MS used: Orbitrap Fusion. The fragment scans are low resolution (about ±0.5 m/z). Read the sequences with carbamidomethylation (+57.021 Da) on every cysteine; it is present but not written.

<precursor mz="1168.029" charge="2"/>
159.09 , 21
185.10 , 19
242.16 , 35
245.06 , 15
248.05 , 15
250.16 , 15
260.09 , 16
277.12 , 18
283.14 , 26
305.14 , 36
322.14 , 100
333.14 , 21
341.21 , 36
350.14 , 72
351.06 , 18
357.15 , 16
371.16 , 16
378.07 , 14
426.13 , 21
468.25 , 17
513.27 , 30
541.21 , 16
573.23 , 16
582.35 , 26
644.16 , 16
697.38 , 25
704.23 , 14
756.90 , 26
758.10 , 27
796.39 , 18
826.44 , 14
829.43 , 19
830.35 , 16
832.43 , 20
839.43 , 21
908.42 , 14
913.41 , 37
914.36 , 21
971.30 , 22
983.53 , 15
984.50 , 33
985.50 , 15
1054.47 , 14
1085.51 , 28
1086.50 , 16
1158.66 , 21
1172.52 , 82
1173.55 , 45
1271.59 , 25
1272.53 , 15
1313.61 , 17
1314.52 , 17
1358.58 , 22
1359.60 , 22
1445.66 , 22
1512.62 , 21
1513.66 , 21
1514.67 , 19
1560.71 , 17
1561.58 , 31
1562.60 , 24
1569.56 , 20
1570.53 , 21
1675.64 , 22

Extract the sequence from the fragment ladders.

The 2+ precursor ion, m/z 1168.029, has neutral mass 2334.043 Da.

With water plus a proton (19.018) as the starting point, the y ladder from the C-terminus reads:
y? 242.16: +223.14 = residues left unassigned
y? 341.21: +99.05 = V
y? 582.35: +241.14 = a gap that fits K/Q + L/I (order open)
y? 697.38: +115.03 = D
y? 826.44: +129.06 = E
y? 913.41: +86.97 = S
y? 984.50: +71.09 = A
y? 1085.51: +101.01 = T
y? 1172.52: +87.01 = S
y? 1271.59: +99.07 = V
y? 1358.58: +86.99 = S
y? 1445.66: +87.08 = S
y? 1560.71: +115.05 = D
y? 1675.64: +114.93 = D
Remainder from the last y ion to MH+: 659.41 = residues left unassigned

Series: b; read from: N-terminus; start: a proton (1.007):
b2 350.14: +349.13 = a gap that fits W + Y (order open)
b3 513.27: +163.13 = Y

b 513.27 plus y 1675.64 differs from the neutral mass plus two protons by 147.15 = F

From these steps alone: {349.13}YFDDSSVSTASED{241.14}V{223.14}.

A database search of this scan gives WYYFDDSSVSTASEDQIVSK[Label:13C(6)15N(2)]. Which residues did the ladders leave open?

WY weighs 349.143, for the gap of 349.13.
QI weighs 241.143, for the gap of 241.14.
SK[Label:13C(6)15N(2)] weighs 223.141, for the gap of 223.14.
Whole peptide: calculated 2334.042 Da, measured 2334.043.

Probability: 99%
Ions assigned:
y2	242.16
y3	341.21
y5	582.35
y6	697.38
y7	826.44
y8	913.41
y9	984.50
y10	1085.51
y11	1172.52
y12	1271.59
y13	1358.58
y14	1445.66
y15	1560.71
y16	1675.64
b2	350.14
b3	513.27
b2-NH3	333.14
a2	322.14
b2 M+1	351.06
y8 M+1	914.36
y9 M+1	985.50
y10 M+1	1086.50
y11 M+1	1173.55
y12 M+1	1272.53
y13 M+1	1359.60